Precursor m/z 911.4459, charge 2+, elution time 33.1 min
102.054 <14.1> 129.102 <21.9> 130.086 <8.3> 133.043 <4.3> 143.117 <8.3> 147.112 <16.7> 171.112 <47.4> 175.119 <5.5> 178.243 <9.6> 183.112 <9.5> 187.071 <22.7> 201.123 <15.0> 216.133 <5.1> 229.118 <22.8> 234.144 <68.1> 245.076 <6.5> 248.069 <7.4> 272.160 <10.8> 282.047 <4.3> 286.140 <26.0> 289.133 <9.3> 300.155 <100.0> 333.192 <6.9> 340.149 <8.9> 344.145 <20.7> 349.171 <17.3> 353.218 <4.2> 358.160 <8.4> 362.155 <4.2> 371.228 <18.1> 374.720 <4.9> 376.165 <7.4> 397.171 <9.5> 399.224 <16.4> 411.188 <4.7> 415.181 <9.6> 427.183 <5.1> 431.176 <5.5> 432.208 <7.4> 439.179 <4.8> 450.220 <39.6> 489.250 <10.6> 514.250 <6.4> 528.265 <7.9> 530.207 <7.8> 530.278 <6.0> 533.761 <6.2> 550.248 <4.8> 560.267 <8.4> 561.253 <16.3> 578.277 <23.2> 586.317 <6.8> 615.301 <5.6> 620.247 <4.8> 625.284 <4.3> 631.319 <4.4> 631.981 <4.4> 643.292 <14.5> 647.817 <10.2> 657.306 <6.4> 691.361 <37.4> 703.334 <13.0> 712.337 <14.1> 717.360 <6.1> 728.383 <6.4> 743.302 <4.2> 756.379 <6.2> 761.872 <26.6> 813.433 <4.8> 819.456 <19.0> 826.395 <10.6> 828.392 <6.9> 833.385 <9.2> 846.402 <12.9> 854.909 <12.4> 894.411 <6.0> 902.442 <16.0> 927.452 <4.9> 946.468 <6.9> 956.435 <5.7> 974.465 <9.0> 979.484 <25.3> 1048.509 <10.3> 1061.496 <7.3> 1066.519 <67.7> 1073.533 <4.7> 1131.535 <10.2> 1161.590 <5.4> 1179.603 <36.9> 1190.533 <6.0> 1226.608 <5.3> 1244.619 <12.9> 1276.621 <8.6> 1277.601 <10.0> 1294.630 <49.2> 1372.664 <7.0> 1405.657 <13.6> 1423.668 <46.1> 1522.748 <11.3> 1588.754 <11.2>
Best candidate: LGEVEDLSC[+57.0215]KLQTDSK
Confidence: high
Modified residues: carbamidomethylation on C9
Elemental formula: C75H128N20O30S
Theoretical neutral mass: 1820.8826 Da
Measured neutral mass: 1820.877 Da
Order not shown by the fragments: none
Fragment assignments:
300.155	b_3
234.144	y_2
1066.519	y_9
1294.630	y_11
171.112	b_2
1423.668	y_12
450.220	y_4
691.361	y_6
1179.603	y_10
761.872	y_13^2
286.140	GEV internal
979.484	y_8
578.277	y_5
229.118	EV internal
187.071	GE internal
129.102	y_1-H2O
344.145	VED internal
819.456	y_7
371.228	a_4
349.171	y_3
147.112	y_1
399.224	b_4
561.253	y_5-NH3
902.442	p-H2O^2
201.123	LS internal
643.292	b_6
102.054	imm. E
712.337	y_12^2
1405.657	y_12-H2O
703.334	y_12-H2O^2
1244.619	b_11
854.909	y_15^2
1522.748	y_13
1588.754	b_14
272.160	a_3
489.250	LSC[+57.0215]K internal
826.395	y_14^2
1048.509	y_9-H2O
1131.535	b_10
647.817	y_11^2
1277.601	y_11-NH3
415.181	GEVE internal
183.112	LS-H2O internal
289.133	C[+57.0215]K internal
340.149	EVE-H2O internal
1276.621	y_11-H2O
358.160	EVE internal
560.267	y_5-H2O
130.086	y_1-NH3
143.117	a_2
528.265	b_5
376.165	SC[+57.0215]K internal
432.208	y_4-H2O
248.069	SC[+57.0215] internal
1372.664	b_12
245.076	ED internal
728.383	a_7
533.761	y_9^2
756.379	b_7
530.278	C[+57.0215]KLQ internal
615.301	a_6
1161.590	y_10-H2O
1226.608	b_11-H2O
216.133	y_2-H2O
625.284	b_6-H2O
133.043	imm. C(cam)

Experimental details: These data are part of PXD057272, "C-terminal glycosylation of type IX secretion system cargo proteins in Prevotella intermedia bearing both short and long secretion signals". Source organism: Prevotella intermedia ATCC 25611 = DSM 20706. Experimental condition: strain: ATCC 25611; medium: brain-heart infusion and tryptic soy broth with hemin, vitamin K and cysteine; time: 24 h growth. Digest: trypsin. Analysis was carried out on Orbitrap Fusion Lumos.